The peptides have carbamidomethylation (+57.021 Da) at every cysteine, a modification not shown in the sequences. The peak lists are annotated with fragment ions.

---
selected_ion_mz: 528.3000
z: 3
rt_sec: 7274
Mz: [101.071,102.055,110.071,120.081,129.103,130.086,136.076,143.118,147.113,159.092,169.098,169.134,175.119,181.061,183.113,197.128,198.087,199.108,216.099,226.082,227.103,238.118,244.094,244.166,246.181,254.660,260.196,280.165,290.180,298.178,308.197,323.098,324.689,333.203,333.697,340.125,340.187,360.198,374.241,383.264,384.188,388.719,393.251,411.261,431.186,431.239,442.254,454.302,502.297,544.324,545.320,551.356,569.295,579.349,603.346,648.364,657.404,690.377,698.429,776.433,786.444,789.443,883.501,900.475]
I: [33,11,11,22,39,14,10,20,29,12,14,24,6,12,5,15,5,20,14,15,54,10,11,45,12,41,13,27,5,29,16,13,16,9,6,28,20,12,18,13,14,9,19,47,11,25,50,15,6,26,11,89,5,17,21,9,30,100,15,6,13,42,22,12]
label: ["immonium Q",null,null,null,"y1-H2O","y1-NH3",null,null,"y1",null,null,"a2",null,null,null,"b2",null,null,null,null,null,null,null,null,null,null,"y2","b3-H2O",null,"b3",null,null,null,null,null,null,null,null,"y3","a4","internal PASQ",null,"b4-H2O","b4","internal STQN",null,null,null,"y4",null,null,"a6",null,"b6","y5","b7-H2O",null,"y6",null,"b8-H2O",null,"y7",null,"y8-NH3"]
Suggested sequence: PVTIPASQVSTQNLK
Conf.: 99%
Mods: none
Molecular formula: C69H119N19O23
Calculated mass: 1581.8726 Da
Precursor mass error: +3.5 ppm
Explained intensity: 48%
Bond coverage: 11 of 14
Order taken from the database: P1-V2, P5-A6, S7-Q8

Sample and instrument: Source organism: Homo sapiens. Experimental condition: material: cell line; strain: TOV112D. The proteins underwent trypsin digestion. How were the ions fragmented? By HCD.